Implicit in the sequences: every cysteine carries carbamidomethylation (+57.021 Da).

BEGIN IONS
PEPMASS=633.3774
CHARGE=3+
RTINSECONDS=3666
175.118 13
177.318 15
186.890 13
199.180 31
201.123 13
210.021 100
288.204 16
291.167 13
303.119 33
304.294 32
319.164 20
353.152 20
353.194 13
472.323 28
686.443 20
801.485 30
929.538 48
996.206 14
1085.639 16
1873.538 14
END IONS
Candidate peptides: {"LLAFSPLAGVQDTLALIR": 0.90}
Modified residues: none
Elemental formula: C88H148N22O24
Theoretical neutral mass: 1897.1037 Da
Error: +3.5 ppm
Observed mass: 1897.110 Da
Order not fixed by the main ion series: L1-A8, G9-V10, T13-L14, A15-L16
Ions assigned: 175.12 -> y1, 199.18 -> a2, 288.20 -> y2, 472.32 -> y4, 686.44 -> y6, 801.49 -> y7, 929.54 -> y8, 1085.64 -> y10

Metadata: The biological source of the sample is Toxoplasma gondii GT1. Recorded for this sample: material: tachyzoites. The digesting enzyme was trypsin. Source instrument: Q Exactive.